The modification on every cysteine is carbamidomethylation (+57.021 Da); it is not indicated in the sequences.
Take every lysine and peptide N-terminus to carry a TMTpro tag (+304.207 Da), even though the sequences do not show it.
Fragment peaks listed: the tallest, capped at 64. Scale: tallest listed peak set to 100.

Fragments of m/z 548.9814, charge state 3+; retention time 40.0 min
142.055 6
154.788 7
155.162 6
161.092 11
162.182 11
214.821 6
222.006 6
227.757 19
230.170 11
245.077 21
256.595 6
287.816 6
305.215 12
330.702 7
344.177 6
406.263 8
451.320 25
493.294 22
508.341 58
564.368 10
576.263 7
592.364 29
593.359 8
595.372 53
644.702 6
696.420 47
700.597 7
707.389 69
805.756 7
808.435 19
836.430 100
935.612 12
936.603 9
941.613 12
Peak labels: 451.320 [y1], 508.341 [y2], 595.372 [y3], 696.420 [y4], 406.263 [b1], 493.294 [b2], 592.364 [b3], 707.389 [b4], 836.430 [b5], 564.368 [a3], 808.435 [a5], 245.077 [internal DE], 305.215 [intact tag]
Peptide candidates:
1. TSVDEITSGK: 0.99
PTMs: only the fixed ones | Formula: C58[13C]14H123N13[15N]4O25 | Theoretical neutral mass: 1643.9227 Da | Cleavages seen: 9 of 9 | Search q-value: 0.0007 | Protein: Centrosomal protein of 55 kDa (CEP55, Q53EZ4) | Position in protein: 39-48 | Measured neutral mass: 1643.922 Da | Order taken from the database: none

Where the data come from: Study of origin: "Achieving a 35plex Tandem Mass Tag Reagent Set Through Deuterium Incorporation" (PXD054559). The sample material stems from Homo sapiens. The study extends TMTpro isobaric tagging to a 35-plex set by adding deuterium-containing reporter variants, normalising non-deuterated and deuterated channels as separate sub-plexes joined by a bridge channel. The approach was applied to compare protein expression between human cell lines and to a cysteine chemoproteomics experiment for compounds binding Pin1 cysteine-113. The protease used was trypsin. The spectra were recorded with HCD fragmentation.